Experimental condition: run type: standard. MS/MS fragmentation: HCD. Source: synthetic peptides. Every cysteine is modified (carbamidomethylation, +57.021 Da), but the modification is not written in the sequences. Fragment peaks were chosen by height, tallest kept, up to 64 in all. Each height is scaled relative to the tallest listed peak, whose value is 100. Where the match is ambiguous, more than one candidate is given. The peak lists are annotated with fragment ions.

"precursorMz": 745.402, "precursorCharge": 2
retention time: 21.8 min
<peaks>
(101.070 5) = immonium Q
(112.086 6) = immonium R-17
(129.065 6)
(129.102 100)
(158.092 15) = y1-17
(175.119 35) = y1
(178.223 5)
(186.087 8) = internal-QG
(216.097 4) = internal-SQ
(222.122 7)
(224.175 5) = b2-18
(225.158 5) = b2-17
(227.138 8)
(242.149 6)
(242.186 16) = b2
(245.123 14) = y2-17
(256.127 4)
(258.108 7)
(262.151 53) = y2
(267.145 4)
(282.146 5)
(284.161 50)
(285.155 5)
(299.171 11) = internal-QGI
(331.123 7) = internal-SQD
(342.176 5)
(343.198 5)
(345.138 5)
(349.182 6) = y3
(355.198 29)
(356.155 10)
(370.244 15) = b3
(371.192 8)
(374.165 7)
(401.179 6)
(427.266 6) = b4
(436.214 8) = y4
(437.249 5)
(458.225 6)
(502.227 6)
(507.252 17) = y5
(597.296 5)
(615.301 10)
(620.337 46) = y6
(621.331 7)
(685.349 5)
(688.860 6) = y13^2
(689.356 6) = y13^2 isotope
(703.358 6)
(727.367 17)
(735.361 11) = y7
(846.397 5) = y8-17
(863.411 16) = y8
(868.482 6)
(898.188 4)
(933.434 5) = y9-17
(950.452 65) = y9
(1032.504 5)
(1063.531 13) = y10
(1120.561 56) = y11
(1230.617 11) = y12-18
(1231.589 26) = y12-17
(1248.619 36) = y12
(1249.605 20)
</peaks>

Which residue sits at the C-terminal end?
Arginine, i.e. R.

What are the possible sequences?
* LKQGISQDLASSSR - almost certain

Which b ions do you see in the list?
b2, b3 and b4.

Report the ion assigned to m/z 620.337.
The identity of the m/z 620.337 peak is y6: the last 6 residues (LASSSR), charge 1+.

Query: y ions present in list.
y1, y2, y3, y4, y5, y6, y7, y8, y9, y10, y11, y12 and y13.